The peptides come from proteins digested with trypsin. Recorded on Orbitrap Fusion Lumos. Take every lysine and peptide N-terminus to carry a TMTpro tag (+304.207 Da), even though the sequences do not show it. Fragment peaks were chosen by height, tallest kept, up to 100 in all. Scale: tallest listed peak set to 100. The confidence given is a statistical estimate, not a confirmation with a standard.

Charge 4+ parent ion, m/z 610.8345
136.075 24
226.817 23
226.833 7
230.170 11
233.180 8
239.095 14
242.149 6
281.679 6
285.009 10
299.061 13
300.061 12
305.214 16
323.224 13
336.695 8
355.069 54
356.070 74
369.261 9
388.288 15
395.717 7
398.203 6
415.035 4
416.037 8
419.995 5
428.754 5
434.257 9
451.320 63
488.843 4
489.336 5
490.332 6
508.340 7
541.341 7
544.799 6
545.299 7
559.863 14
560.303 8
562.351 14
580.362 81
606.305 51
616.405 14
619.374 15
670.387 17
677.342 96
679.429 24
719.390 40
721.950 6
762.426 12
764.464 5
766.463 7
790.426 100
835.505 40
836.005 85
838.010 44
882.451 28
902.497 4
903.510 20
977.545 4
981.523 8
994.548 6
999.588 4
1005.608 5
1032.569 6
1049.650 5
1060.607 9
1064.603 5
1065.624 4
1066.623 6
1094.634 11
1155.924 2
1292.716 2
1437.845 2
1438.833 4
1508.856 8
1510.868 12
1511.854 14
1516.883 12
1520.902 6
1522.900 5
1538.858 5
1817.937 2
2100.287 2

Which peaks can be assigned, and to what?
451.320  y1
580.362  y2
679.429  y3
766.463  y4
994.548  y7
434.257  b1
606.305  b3
677.342  b4
790.426  b5
903.510  b6
562.351  y2-H2O
281.679  y2-H2O²⁺
762.426  a5
305.214  intact tag

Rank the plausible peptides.
1. EGDALLQGGSLTGNGSVEK	confident, 99%

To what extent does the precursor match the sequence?
The theoretical value, m/z 610.8348, yields a relative error of -0.5 ppm.

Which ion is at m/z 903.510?
At m/z 903.510: b6, corresponding to the first 6 residues (EGDALL), charge 1+.

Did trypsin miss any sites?
The peptide contains none.